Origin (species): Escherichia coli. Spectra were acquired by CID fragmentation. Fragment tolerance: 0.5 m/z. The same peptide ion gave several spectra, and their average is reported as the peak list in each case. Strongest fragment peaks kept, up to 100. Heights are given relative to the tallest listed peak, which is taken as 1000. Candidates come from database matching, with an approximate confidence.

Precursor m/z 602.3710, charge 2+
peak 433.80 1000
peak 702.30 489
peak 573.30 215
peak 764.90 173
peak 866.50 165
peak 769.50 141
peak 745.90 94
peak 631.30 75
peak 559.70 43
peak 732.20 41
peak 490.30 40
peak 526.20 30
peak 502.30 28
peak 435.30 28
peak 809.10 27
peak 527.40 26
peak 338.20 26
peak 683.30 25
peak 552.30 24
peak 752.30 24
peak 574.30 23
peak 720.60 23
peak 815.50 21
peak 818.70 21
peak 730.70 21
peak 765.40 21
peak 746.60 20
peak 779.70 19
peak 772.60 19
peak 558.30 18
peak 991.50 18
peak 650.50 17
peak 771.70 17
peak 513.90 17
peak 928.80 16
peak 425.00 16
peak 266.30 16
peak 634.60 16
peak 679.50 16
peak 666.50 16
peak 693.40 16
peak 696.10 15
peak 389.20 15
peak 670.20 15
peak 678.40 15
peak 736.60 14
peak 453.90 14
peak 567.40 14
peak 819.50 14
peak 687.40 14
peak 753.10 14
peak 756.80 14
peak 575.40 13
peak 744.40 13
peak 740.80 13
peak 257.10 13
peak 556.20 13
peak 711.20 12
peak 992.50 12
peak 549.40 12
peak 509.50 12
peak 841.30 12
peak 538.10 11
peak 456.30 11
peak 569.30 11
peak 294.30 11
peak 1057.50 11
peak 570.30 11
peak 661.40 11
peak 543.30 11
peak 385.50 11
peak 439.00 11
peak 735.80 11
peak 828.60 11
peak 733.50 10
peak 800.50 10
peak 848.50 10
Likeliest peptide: E[-18.0106]LLPPVALLEK, 99%
Mods: cyclisation to pyroglutamate on E1 | Molecular formula: C58H98N12O15 | Monoisotopic mass: 1202.7275 Da | Share of listed intensity explained: 64% | Cleavages seen: 6 of 10 | Protein: Phospho-2-dehydro-3-deoxyheptonate aldolase, Phe-sensitive (aroG, P0AB91) | Protein positions: 15-25 | Taxon: Escherichia coli | Order taken from the database: E1-L2, P5-V6, L9-K11
Assigned peaks: y_8++ at 433.80, b_7+ at 702.30, y_5+ at 573.30, y_8+ at 866.50, y_7+ at 769.50, b_6+ at 631.30, y_9++ at 490.30, y_4+ at 502.30, b_4+ at 435.30, b_3+ at 338.20, y_5+ iso1 at 574.30, b_8+ at 815.50